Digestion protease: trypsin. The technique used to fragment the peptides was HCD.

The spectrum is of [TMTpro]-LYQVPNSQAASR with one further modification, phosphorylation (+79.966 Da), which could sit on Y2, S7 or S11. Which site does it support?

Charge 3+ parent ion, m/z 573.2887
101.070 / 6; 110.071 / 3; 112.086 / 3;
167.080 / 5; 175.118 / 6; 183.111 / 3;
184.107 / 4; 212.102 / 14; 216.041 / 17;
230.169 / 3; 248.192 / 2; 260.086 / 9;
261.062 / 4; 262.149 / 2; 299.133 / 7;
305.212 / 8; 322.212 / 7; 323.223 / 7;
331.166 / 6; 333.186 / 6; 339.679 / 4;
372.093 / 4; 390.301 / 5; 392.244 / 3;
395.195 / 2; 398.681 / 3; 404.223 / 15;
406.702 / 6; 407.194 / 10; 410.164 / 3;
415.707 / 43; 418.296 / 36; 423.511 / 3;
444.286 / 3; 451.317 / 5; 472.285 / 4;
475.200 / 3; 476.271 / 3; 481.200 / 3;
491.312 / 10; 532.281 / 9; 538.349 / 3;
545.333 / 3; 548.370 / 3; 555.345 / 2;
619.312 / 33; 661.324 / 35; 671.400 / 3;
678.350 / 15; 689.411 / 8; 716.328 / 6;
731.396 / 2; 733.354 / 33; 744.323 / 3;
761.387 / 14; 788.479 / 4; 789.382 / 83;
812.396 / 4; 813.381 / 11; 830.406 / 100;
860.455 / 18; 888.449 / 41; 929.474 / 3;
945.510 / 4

When tested against y8(2+) at 415.707, b3 at 789.382 and y8 at 830.406, the placement at Y2 holds and the placement at S7 does not. The ion evidence from y8(2+) at 415.707, b3 at 789.382 and y8 at 830.406 matches a modified Y2 and not a modification on S11. The residue carrying it is Y2: [TMTpro]-LY[Phospho]QVPNSQAASR.

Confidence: 0.99
What each peak is: y8 = 830.406 | b3 = 789.382 | y8(2+) = 415.707 | b4 = 888.449 | b1 = 418.296 | b2 = 661.324 | y6 = 619.312 | y7 = 733.354 | a4 = 860.455 | Y(ph) immonium = 216.041 | y4 = 404.223 | internal PN = 212.102 | a3 = 761.387 | y8-17 = 813.381 | y8-17(2+) = 407.194 | y5 = 532.281 | whole tag = 305.212 | internal PNS = 299.133 | y3 = 333.186 | y8-18(2+) = 406.702 | y1 = 175.118 | Q immonium = 101.070 | y7-17 = 716.328 | a1 = 390.301 | internal PN-28 = 184.107 | y8-18 = 812.396 | internal Y[Phospho]Q = 372.093 | R-17 immonium = 112.086 | y9 = 929.474 | y2 = 262.149